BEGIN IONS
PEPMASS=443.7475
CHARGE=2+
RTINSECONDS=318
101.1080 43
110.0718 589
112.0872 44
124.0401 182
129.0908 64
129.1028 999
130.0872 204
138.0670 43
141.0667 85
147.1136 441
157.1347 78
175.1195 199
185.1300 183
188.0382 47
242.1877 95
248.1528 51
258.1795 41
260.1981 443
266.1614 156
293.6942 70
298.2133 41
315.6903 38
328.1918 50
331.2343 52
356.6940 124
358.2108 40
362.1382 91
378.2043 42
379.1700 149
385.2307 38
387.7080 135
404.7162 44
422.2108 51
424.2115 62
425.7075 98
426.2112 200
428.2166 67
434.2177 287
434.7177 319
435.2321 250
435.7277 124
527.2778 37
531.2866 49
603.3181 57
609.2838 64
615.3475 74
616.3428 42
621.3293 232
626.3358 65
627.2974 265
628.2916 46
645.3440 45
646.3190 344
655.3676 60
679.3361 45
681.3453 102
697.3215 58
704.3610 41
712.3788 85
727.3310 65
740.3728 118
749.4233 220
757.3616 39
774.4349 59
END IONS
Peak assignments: 147.11 y1 +K, 260.20 y2 +I, 621.33 y5 +TME, 749.42 y6 +K, 266.16 b2 +HK, 627.30 b5 +TME, 740.37 b6 +I, 129.10 y1-H2O, 130.09 y1-NH3, 242.19 y2-H2O, 603.32 y5-H2O, 248.15 b2-H2O, 609.28 b5-H2O, 712.38 a6, 435.23 parent-NH3^2, 362.14 int. TME, 101.11 imm(K), 110.07 imm(H)
ID: HKTMEIK
Assignment confidence: probable, 95%
Formula: C38H67N11O11S; Error: +7.0 ppm; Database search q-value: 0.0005; From protein: Translation initiation factor IF-3 (infC, A0A8S0XAJ7); Taxon: Acididesulfobacillus acetoxydans; Precursor neutral mass: 885.480 Da; Order not shown by the fragments: T3-E5

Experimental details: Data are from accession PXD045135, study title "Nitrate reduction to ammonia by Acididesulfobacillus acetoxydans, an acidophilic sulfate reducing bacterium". Species sampled: Acididesulfobacillus acetoxydans. Protease: trypsin. The mass spectrometer used was Orbitrap Exploris 480, with HCD as the fragmentation method.